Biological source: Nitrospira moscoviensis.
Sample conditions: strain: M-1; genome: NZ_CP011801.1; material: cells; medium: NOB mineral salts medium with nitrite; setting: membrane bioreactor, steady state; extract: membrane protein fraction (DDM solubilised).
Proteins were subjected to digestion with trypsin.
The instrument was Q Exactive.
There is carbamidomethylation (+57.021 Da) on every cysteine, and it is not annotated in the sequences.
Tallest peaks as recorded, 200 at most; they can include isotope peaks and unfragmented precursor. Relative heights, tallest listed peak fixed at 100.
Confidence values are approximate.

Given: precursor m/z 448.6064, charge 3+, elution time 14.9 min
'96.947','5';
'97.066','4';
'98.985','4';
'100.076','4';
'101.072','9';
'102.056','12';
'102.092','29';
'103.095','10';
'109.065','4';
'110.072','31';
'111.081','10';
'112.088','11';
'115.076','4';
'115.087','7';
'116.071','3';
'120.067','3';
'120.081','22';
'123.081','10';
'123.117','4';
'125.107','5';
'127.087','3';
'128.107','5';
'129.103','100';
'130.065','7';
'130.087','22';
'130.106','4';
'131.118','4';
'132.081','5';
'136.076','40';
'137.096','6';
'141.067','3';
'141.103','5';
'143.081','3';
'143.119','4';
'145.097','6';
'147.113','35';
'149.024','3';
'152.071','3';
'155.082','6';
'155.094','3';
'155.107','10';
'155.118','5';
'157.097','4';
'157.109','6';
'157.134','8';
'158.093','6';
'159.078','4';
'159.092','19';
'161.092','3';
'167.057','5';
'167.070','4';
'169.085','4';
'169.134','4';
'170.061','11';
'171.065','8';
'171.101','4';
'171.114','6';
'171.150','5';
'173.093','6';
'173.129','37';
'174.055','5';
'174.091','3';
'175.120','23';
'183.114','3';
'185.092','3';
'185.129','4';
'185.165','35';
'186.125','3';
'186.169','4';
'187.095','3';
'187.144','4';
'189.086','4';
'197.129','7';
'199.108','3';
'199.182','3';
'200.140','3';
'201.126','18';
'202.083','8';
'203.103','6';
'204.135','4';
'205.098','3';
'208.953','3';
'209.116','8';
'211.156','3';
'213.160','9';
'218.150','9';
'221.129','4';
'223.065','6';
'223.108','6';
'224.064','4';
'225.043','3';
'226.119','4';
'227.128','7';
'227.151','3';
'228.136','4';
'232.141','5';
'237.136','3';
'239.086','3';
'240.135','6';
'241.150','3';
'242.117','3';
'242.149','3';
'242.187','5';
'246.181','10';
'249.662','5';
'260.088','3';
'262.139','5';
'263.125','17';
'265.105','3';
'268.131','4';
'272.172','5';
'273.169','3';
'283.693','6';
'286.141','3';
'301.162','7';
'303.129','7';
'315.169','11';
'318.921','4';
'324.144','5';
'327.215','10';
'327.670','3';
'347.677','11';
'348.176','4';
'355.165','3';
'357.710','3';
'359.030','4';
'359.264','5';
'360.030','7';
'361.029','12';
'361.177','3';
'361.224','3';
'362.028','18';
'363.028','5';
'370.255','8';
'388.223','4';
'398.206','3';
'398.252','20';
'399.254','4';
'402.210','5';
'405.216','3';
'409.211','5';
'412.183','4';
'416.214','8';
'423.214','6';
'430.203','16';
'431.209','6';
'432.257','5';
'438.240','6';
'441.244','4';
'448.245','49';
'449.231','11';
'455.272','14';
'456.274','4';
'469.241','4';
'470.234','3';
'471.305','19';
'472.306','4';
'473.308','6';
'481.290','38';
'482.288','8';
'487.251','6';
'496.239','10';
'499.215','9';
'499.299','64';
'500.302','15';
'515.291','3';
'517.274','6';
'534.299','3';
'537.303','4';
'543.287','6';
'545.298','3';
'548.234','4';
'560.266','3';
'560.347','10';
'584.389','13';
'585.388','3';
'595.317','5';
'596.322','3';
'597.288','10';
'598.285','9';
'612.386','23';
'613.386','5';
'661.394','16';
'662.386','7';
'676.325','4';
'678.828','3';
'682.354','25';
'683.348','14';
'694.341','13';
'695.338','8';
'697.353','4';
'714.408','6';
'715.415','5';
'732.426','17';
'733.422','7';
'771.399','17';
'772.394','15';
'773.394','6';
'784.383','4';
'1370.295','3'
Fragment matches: y1 147.11; y2 246.18; y3 359.26; y4 473.31; y5 560.35; y6 661.39; y7 732.43; b3 327.22; b4 398.25; b5 499.30; b6 612.39; y1-18 129.10; y1-17 130.09; y7-18 714.41; y7-18^2+ 357.71; b2-17^2+ 120.08; b3-18^2+ 155.11; b5-18 481.29; b5-18^2+ 241.15; a4 370.26; a5 471.31; a6 584.39; VAA internal 242.15; TSN internal 303.13; SNL internal 315.17; TSNL internal 416.21; imm. R-17 112.09; y1-18 iso1 130.11; b4 iso1 399.25; a5 iso1 472.31; b5-18 iso1 482.29; b5 iso1 500.30; a6 iso1 585.39; b6 iso1 613.39; y7-18 iso1 715.42
Putative peptide: RVAATIATSNLVK
Certainty: near certain, 99%
Theoretical neutral mass: 1342.7932 Da
Matched intensity: 32%
Bond coverage: 10 of 12
Source protein: Arginine biosynthesis bifunctional protein ArgJ (argJ, A0A0K2GBD1)
Location: 294-306